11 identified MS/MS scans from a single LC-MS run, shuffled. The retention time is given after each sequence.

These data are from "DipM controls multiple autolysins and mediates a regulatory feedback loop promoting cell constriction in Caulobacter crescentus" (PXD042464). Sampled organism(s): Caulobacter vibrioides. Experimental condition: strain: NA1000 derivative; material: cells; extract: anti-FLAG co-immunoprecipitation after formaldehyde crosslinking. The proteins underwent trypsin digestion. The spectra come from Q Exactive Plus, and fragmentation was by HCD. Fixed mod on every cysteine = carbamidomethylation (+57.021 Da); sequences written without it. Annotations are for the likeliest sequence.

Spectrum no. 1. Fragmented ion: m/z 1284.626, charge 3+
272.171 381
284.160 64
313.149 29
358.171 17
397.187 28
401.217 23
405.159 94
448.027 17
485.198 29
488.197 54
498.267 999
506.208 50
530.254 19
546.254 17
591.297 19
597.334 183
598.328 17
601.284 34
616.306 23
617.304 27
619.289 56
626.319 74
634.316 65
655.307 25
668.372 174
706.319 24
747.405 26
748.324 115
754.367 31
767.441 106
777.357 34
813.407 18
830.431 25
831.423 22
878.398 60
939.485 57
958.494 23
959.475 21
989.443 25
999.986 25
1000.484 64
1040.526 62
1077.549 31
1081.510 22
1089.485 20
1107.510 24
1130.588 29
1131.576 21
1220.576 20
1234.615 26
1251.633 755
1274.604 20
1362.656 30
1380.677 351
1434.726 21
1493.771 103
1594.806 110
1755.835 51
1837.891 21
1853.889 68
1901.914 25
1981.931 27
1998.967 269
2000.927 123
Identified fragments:
272.171  y2 +PR
401.217  y3 +E
498.267  y4 +P
597.334  y5 +V
668.372  y6 +A
767.441  y7 +V
939.485  y9 +GD
1040.526  y10 +T
1251.633  y12 +PN
626.319  y12^2
1380.677  y13 +E
1493.771  y14 +I
1594.806  y15 +T
1901.914  y17 +FC
1998.967  y18 +P
999.986  y18^2
1081.510  y19^2 +Y
634.316  b6
747.405  b7 +L
1077.549  b10 +TQT
1434.726  b14
1853.889  b18
1234.615  y12-NH3
1362.656  y13-H2O
1981.931  y18-NH3
284.160  b3-H2O
546.254  b5-NH3
616.306  b6-H2O
617.304  b6-NH3
830.431  b8-H2O
831.423  b8-NH3
958.494  b9-H2O
959.475  b9-NH3
1130.588  b11-H2O
1131.576  b11-NH3
313.149  internal PNT
358.171  internal ASAQ
405.159  internal PFC
485.198  internal PNTGD
506.208  internal PFCT
619.289  internal PFCTI
Proposed peptides:
* STLFNALTQTASAQAANYPFCTIEPNTGDVAVPEPR | confident
RT (min): 70.6

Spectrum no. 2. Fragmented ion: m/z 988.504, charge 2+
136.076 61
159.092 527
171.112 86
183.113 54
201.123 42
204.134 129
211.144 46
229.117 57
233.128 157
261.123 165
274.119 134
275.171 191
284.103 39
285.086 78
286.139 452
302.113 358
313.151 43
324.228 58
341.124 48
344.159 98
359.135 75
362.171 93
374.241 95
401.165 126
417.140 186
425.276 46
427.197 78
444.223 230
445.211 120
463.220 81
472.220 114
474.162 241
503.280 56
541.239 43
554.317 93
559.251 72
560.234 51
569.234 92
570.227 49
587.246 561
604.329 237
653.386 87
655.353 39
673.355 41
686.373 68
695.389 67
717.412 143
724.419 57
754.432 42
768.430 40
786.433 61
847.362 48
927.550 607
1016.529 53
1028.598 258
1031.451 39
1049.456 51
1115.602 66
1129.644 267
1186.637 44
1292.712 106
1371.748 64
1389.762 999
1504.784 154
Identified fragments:
204.134  y2 +GK
275.171  y3 +A
374.241  y4 +V
503.280  y5 +E
604.329  y6 +T
717.412  y7 +I
927.550  y9 +PI
1028.598  y10 +T
1129.644  y11 +T
1292.712  y12 +Y
1389.762  y13 +P
695.389  y13^2
1504.784  y14 +D
171.112  b2 +LG
286.139  b3 +D
472.220  b4 +W
587.246  b5 +D
847.362  b7 +PY
1049.456  b9 +TT
1371.748  y13-H2O
686.373  y13-H2O^2
569.234  b5-H2O
1031.451  b9-H2O
444.223  a4
559.251  a5
201.123  internal EV-CO
211.144  internal PI
229.117  internal EV
233.128  internal PY-CO
261.123  internal PY
274.119  internal DW-CO
302.113  internal DW
324.228  internal PII
344.159  internal PYT-H2O
359.135  internal GDW
362.171  internal PYT
417.140  internal DWD
425.276  internal TPII
463.220  internal PYTT
474.162  internal GDWD
554.317  internal PIITE
653.386  internal PIITEV
673.355  internal PYTTPI
136.076  imm Y
159.092  imm W
Proposed peptides:
* LGDWDPYTTPIITEVAGK | confident
RT (min): 62.8

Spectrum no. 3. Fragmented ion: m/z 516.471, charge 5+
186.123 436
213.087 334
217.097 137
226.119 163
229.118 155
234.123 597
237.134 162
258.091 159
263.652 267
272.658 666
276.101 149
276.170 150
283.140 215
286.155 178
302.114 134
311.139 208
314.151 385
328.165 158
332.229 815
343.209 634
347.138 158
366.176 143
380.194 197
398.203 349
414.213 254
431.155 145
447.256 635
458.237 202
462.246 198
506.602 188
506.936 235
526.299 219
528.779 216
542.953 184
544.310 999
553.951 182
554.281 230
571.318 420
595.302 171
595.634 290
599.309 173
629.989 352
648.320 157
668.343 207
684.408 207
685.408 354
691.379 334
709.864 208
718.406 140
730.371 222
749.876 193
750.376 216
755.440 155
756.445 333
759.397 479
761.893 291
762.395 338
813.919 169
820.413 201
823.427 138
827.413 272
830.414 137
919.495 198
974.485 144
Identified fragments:
332.229  y3 +GKK
447.256  y4 +D
544.310  y5 +P
272.658  y5^2
691.379  y6 +F
820.413  y7 +E
919.495  y8 +V
528.779  y9^2 +H
759.397  y13^2
506.602  y13^3
668.343  y17^3
730.371  y18^3 +W
761.893  b12^2
830.414  b13^2 +H
553.951  b13^3
629.989  b15^3 +VE
526.299  y5-H2O
263.652  y5-H2O^2
234.123  a2
186.123  internal GK
213.087  internal PD
226.119  internal PQ
229.118  internal VE
237.134  internal VH
276.170  internal FK
302.114  internal WD
366.176  internal HVE
398.203  internal PDGK
431.155  internal WDE
462.246  internal PQVH
506.936  y13^3 13C
554.281  b13^3 13C
762.395  b12^2 13C
Proposed peptides:
* NFKWDEIKPQVHHVEFPDGKK | confident
RT (min): 32.0

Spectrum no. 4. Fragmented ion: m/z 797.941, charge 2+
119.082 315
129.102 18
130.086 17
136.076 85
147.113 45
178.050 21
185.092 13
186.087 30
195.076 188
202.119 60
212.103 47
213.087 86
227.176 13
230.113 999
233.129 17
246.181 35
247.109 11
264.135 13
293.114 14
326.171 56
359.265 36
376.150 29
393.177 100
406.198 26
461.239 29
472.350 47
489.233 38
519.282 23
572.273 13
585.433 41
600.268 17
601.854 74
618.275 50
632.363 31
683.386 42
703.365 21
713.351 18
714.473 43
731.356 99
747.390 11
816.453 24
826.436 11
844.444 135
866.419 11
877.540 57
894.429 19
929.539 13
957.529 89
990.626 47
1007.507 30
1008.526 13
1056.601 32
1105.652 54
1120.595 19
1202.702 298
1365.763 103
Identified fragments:
147.113  y1 +K
246.181  y2 +V
359.265  y3 +L
472.350  y4 +L
585.433  y5 +L
714.473  y6 +E
877.540  y7 +Y
990.626  y8 +L
1105.652  y9 +D
1202.702  y10 +P
601.854  y10^2
1365.763  y11 +Y
683.386  y11^2
230.113  b2 +TQ
393.177  b3 +Y
129.102  y1-H2O
130.086  y1-NH3
212.103  b2-H2O
213.087  b2-NH3
376.150  b3-NH3
202.119  a2
227.176  internal LL
293.114  internal YE
326.171  internal PDL
406.198  internal LYE
489.233  internal YPDL
519.282  internal LYEL
618.275  internal PDLYE
731.356  internal PDLYEL
136.076  imm Y
Proposed peptides:
* TQYPDLYELLLVK | confident
RT (min): 72.6

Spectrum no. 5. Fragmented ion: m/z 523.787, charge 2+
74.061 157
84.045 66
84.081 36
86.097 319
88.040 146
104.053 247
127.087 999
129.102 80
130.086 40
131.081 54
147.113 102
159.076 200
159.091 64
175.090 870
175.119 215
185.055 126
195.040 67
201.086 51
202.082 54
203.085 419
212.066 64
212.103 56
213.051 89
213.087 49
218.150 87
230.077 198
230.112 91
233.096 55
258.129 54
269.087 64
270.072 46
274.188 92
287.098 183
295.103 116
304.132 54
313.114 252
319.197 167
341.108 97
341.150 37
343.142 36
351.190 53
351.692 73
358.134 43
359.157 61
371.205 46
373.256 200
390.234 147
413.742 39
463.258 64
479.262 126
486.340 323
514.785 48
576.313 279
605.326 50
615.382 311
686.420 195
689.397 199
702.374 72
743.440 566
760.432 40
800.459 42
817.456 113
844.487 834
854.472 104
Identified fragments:
175.119  y1 +R
274.188  y2 +V
373.256  y3 +V
486.340  y4 +I
615.382  y5 +E
686.420  y6 +A
743.440  y7 +G
844.487  y8 +T
203.085  b2 +AM
304.132  b3 +T
413.742  y8-H2O^2
479.262  y9-H2O^2
343.142  b4-H2O
175.090  a2
514.785  precursor-H2O^2
131.081  internal TG-CO
159.076  internal TG
201.086  internal AE
212.103  internal TGA-H2O
230.112  internal TGA
233.096  internal MT
359.157  internal TGAE
74.061  imm T
84.045  imm E-H2O
86.097  imm L/I
104.053  imm M
Proposed peptides:
* AMTGAEIVVR | confident
Probable second peptide in the scan: DNGAIWATAK, 2+, precursor 523.77. Ions: y1 147.113, y2 218.150, b2 230.077, b3 287.098, y3 319.197, b4 358.134, y4 390.234, y5 576.313, y6 689.397, y7 760.432, y8 817.456
RT (min): 27.5

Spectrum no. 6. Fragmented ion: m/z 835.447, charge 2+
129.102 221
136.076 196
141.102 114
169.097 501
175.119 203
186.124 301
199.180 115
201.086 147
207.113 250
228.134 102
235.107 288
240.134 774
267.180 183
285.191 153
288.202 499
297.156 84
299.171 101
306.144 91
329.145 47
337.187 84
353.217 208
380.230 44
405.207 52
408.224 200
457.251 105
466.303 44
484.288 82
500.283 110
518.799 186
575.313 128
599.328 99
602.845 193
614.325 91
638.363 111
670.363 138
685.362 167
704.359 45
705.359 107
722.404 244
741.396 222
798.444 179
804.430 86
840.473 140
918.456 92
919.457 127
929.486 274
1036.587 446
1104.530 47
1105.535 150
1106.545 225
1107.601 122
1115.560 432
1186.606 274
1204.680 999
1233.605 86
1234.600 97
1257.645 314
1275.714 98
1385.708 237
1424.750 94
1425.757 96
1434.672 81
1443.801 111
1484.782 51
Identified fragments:
175.119  y1 +R
288.202  y2 +L
500.283  y4 +PD
614.325  y5 +N
685.362  y6 +A
798.444  y7 +L
929.486  y8 +M
1115.560  y9 +W
1186.606  y10 +A
1257.645  y11 +A
1385.708  y12 +Q
1484.782  y13 +V
186.124  b2 +GK
285.191  b3 +V
484.288  b5 +QA
741.396  b7 +AW
169.097  b2-NH3
267.180  b3-H2O
299.171  internal VQA
Proposed peptides:
* GKVQAAWMLANPDLR | confident
Probable second peptide in the scan: LIPAAPAPVVAAAAPNAR, 2+, precursor 835.49. Ions: y4 457.251, b5 466.303, y6 599.328, y7 670.363, y9 840.473, y11 1036.587, y13 1204.680, y14 1275.714, y16 1443.801
RT (min): 43.0

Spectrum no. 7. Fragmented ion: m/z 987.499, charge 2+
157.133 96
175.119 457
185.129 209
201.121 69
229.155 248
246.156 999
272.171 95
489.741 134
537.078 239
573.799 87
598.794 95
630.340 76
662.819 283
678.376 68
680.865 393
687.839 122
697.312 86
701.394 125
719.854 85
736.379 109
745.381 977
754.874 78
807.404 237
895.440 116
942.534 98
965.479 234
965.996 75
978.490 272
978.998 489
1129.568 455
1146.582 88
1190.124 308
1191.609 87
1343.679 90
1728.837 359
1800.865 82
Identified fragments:
175.119  y1 +R
246.156  y2 +A
678.376  y5 +RFE
807.404  y6 +E
1146.582  y9 +PLE
573.799  y9^2
630.340  y10^2 +L
680.865  y11^2 +T
745.381  y12^2 +E
895.440  y15^2 +AND
185.129  b2 +AI
1728.837  b15
1129.568  y9-NH3
736.379  y12-H2O^2
697.312  b7-H2O
157.133  a2
978.490  precursor-H2O^2
978.998  precursor-NH3^2
Proposed peptides:
* AIANDETLPLEERFEAR | confident
RT (min): 41.2

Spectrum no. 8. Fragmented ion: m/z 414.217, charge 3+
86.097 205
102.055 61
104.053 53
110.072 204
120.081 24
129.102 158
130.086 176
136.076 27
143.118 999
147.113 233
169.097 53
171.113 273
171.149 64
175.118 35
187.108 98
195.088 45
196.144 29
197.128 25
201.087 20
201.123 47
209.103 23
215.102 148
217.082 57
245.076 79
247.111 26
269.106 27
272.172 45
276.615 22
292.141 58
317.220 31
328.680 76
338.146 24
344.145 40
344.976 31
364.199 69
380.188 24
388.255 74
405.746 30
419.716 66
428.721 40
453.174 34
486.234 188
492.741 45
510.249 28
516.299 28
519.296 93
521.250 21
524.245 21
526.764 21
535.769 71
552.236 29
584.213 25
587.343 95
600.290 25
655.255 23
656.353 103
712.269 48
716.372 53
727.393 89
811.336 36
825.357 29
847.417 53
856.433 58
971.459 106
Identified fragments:
147.113  y1 +K
317.220  y3 +GI
388.255  y4 +A
519.296  y5 +M
656.353  y6 +H
328.680  y6^2
727.393  y7 +A
364.199  y7^2
856.433  y8 +E
428.721  y8^2
971.459  y9 +D
486.234  y9^2
535.769  y10^2 +V
171.113  b2 +AV
129.102  y1-H2O
130.086  y1-NH3
419.716  y8-H2O^2
526.764  y10-H2O^2
143.118  a2
187.108  internal VD-CO
201.087  internal EA
209.103  internal AH
215.102  internal VD
217.082  internal DE-CO
245.076  internal DE
269.106  internal HM
338.146  internal EAH
344.145  internal VDE
453.174  internal DEAH
86.097  imm L/I
102.055  imm E
104.053  imm M
110.072  imm H
Proposed peptides:
* AVVDEAHMAGIK | confident
RT (min): 22.3

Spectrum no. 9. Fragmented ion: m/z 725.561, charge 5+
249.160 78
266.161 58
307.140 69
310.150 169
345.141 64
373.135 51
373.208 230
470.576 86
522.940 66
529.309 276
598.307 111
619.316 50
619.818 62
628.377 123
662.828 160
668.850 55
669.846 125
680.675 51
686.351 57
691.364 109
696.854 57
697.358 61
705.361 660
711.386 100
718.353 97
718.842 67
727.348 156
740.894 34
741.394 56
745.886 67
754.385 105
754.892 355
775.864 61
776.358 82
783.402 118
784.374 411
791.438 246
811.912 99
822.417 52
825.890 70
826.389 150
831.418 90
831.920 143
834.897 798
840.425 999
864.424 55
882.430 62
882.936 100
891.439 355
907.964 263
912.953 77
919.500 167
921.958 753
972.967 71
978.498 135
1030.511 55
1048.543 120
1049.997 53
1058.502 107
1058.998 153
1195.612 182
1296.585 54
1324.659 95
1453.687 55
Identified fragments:
373.208  y3 +PEK
529.309  y4 +R
628.377  y5 +V
791.438  y6 +Y
919.500  y7 +Q
1048.543  y8 +E
1195.612  y9 +F
598.307  y9^2
1324.659  y10 +E
662.828  y10^2
1453.687  y11 +E
727.348  y11^2
784.374  y12^2 +N
834.897  y13^2 +T
891.439  y14^2 +L
972.967  y15^2 +Y
1058.502  y18^2 +GGG
310.150  b3 +TAH
669.846  b12^2
705.361  b13^2 +A
470.576  b13^3
754.892  b14^2 +V
783.402  b15^2 +G
811.912  b16^2 +G
840.425  b17^2 +G
921.958  b18^2 +Y
978.498  b19^2 +L
686.351  b20^3 +T
718.353  y11-H2O^2
718.842  y11-NH3^2
775.864  y12-NH3^2
825.890  y13-H2O^2
826.389  y13-NH3^2
882.430  y14-H2O^2
1049.997  y18-NH3^2
696.854  b13-NH3^2
745.886  b14-H2O^2
831.418  b17-H2O^2
831.920  b17-NH3^2
912.953  b18-H2O^2
266.161  internal HK
345.141  internal TNE
373.135  internal NEE
697.358  b13-NH3^2 13C
882.936  y14-H2O^2 13C
1058.998  y18^2 13C
Proposed peptides:
* TAHKNGTTLREEAVGGGYLTNEEFEQYVRPEK | confident
RT (min): 37.0

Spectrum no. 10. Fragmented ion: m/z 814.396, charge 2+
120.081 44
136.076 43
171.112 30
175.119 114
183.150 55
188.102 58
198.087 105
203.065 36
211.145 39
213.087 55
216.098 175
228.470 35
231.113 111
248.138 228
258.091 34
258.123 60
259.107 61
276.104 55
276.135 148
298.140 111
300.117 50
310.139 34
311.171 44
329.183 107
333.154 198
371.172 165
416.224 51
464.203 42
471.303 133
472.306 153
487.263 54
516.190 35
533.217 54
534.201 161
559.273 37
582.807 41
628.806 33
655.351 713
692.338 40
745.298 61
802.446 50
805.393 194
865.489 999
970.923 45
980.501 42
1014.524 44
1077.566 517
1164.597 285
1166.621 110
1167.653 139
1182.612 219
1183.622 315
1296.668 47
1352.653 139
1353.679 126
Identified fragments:
175.119  y1 +R
416.224  y4 +GPS
487.263  y5 +A
655.351  y7 +PA
865.489  y9 +PI
980.501  y10 +D
1077.566  y11 +P
1164.597  y12 +S
582.807  y12^2
1352.653  y14 +GM
276.135  b2 +QF
333.154  b3 +G
464.203  b4 +M
258.123  b2-H2O
259.107  b2-NH3
533.217  b5-H2O
534.201  b5-NH3
745.298  b7-H2O
248.138  a2
805.393  precursor-H2O^2
183.150  internal PI-CO
211.145  internal PI
213.087  internal PD
300.117  internal SPD
310.139  internal PDP
120.081  imm F
Proposed peptides:
* QFGMSPDPIPAAGPSR | confident
RT (min): 39.5

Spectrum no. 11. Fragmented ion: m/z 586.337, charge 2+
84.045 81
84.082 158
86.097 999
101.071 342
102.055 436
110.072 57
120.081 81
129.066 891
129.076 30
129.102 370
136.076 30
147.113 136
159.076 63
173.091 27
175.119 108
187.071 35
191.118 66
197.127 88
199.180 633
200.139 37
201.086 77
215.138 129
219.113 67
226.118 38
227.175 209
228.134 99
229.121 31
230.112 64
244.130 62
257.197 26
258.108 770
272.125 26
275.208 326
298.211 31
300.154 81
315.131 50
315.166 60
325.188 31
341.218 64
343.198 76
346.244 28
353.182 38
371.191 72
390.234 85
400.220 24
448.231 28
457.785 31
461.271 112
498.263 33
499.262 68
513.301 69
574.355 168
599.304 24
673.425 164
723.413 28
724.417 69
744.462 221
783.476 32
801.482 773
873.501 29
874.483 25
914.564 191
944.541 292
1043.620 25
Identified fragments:
147.113  y1 +K
275.208  y2 +K
390.234  y3 +D
461.271  y4 +A
574.355  y5 +L
673.425  y6 +V
744.462  y7 +A
801.482  y8 +G
914.564  y9 +I
457.785  y9^2
1043.620  y10 +E
129.066  b2 +GA
258.108  b3 +E
371.191  b4 +I
129.102  y1-H2O
257.197  y2-H2O
783.476  y8-H2O
513.301  y10-H2O^2
353.182  b4-H2O
101.071  a2
230.112  a3
343.198  a4
159.076  internal AD-CO
173.091  internal AE-CO
187.071  internal AD
201.086  internal AE
228.134  internal GAV
244.130  internal DK
300.154  internal EIG
315.166  internal ADK
341.218  internal IGAV
84.045  imm E-H2O
84.082  imm K-NH3
86.097  imm L/I
102.055  imm E
Proposed peptides:
* GAEIGAVLADKK | confident
Probable second peptide in the scan: LIAEAVEVAKK, 2+, precursor 585.86. Ions: b2 227.175, b3 298.211, y3 346.244, y8 873.501, y9 944.541
RT (min): 23.2